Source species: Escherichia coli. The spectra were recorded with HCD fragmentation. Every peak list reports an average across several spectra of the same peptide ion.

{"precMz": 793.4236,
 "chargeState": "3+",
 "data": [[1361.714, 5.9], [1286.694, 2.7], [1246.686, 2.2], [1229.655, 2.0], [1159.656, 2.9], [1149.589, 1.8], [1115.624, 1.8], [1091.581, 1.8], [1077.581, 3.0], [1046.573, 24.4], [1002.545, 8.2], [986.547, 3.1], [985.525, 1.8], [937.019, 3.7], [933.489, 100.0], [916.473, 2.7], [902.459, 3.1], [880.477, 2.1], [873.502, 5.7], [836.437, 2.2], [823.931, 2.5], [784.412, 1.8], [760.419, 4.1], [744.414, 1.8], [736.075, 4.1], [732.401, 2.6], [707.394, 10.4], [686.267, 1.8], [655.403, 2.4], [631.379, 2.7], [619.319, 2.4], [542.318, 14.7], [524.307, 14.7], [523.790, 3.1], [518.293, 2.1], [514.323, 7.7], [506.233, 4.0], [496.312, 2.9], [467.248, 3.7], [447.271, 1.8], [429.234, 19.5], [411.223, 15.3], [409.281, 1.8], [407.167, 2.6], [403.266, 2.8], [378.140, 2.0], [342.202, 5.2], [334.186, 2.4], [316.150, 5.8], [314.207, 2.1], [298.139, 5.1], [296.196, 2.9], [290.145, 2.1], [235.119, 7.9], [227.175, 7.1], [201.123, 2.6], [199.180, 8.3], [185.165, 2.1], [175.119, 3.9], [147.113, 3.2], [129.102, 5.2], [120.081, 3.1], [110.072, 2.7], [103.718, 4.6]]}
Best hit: GDPHVLLTTSAGNIELELDKQK
Confidence: high, 99%
Competing matches: none
Elemental formula: C103H172N28O36
Theoretical neutral mass: 2377.2489 Da
Cleavages seen: 15 of 21
Organism: Escherichia coli
Stretches of unproven order: G1-D2, P3-H4, T8-A11, K20-Q21
Identified fragments: 147.113 is y1, 403.266 is y3, 518.293 is y4, 631.379 is y5, 760.419 is y6, 873.502 is y7, 1002.545 is y8, 1115.624 is y9, 1286.694 is y11, 823.931 is y15(2+), 880.477 is y16(2+), 937.019 is y17(2+), 986.547 is y18(2+), 736.075 is y20(3+), 407.167 is b4, 506.233 is b5, 619.319 is b6, 732.401 is b7, 1149.589 is b12, 129.102 is y1-18, 985.525 is y8-17, 1046.573 is y19-17(2+), 334.186 is internal PHV, 447.271 is internal PHVL, 110.072 is imm H